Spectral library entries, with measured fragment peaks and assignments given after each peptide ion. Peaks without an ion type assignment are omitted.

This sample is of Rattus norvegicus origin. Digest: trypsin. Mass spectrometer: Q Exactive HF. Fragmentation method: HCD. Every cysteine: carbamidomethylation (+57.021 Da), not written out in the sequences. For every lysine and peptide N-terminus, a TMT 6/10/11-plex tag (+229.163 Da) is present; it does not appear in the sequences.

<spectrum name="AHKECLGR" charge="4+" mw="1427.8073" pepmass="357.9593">
<mz>102.056 110.072 112.087 133.043 158.092 175.119 215.114 219.637 230.171 232.140 273.213 301.208 328.198 345.225 398.267 438.266 462.787 496.282 505.254 634.298</mz>
<y>183 736 145 78 147 584 96 464 999 226 90 196 57 140 93 60 64 122 186 125</y>
<ion>"imm E" "imm H" "imm R-NH3" "imm C(cam)" "y1-NH3" "y1" "y2-NH3" "b2^2+" "intact tag" "y2" "a1" "b1" "y3-NH3" "y3" "b3^2+" "b2" "b4^2+" "y6^2+" "y4" "y5"</ion>
</spectrum>
Estimated confidence: 99%

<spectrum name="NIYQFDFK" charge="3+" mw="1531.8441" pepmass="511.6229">
<mz>101.072 120.081 136.076 230.171 235.108 263.103 344.214 376.276 429.306 457.298 523.345 592.367 620.363 638.375 720.427 748.420 785.441 1010.523</mz>
<y>219 868 859 317 85 52 228 999 155 761 731 72 445 364 56 259 168 33</y>
<ion>"imm Q" "imm F" "imm Y" "intact tag" "FD-CO internal" "FD internal" "b1" "y1" "a2" "b2" "y2" "a3" "b3" "y3" "a4" "b4" "y4" "b6"</ion>
</spectrum>
Estimated confidence: 99%

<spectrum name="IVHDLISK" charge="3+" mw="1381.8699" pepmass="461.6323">
<mz>110.072 201.124 229.119 230.171 253.094 290.194 315.259 343.255 347.709 376.276 404.251 414.328 442.324 463.309 551.386 576.393 579.380 689.479 694.411 804.504 807.494</mz>
<y>398 49 17 159 42 281 25 115 999 221 152 15 321 829 14 385 46 107 172 44 24</y>
<ion>"imm H" "IS internal" "DL internal" "intact tag" "HD internal" "b3^2+" "a1" "b1" "b4^2+" "y1" "b5^2+" "a2" "b2" "y2" "a3" "y3" "b3" "y4" "b4" "y5" "b5"</ion>
</spectrum>
Estimated confidence: 99%